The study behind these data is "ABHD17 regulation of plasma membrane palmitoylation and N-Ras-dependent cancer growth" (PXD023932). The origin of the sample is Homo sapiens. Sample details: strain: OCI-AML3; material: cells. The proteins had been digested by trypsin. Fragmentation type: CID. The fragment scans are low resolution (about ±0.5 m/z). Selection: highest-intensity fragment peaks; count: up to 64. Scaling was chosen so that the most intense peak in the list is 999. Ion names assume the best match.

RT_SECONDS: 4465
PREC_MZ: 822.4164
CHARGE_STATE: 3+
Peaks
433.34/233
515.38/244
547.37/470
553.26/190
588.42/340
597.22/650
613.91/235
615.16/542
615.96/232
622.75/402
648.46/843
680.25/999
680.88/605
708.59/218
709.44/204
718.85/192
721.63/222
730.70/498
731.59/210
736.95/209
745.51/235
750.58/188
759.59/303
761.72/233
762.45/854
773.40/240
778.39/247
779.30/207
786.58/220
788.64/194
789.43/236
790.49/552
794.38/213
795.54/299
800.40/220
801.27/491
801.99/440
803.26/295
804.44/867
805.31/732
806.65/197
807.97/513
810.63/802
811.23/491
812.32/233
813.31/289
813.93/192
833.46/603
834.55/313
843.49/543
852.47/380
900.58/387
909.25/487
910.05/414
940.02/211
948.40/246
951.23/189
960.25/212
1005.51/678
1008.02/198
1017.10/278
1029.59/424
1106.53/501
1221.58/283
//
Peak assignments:
433.34  y2
547.37  y3
648.46  y4
762.45  y5
833.46  y6
948.40  y7
1005.51  y8
1106.53  y9
1221.58  y10
718.85  y12++
588.42  b3
843.49  b6
1029.59  b7
515.38  b7++
622.75  b9++
680.25  b10++
730.70  b11++
759.59  b12++
852.47  b14++
909.25  b15++
960.25  b16++
1017.10  b17++
613.91  b9-H2O++
750.58  b12-H2O++
1008.02  b17-H2O++
834.55  y6 13C
ID: K(+229.16)TEPSAWSQDTGDANTNGK(+229.16)
Probability: 0.50
Other possibilities: (+229.16)-KTEPSAWSQDTGDANTNGK(+229.16) (0.45)
The peaks do not settle the modification site.
Taxon: Homo sapiens
Measured neutral mass: 2464.227 Da